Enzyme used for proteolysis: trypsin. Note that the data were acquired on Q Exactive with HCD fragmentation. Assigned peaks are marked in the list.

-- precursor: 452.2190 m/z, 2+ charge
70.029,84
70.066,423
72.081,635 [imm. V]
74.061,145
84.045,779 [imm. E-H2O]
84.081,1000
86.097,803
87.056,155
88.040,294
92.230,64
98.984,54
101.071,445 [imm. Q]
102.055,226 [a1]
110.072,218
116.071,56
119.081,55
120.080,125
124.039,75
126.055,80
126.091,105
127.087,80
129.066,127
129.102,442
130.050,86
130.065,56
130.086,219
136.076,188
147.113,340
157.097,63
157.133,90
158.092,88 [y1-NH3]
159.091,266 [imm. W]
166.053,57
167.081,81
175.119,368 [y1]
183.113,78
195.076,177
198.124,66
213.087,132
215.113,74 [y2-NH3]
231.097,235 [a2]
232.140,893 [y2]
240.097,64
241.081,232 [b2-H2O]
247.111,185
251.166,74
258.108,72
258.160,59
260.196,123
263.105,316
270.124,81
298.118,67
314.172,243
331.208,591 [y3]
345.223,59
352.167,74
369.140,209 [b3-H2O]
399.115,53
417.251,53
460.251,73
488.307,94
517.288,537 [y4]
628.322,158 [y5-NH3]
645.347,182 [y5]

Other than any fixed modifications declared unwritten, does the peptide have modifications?
No modification to report.

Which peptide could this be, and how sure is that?
EEQWVGR
Certainty: confident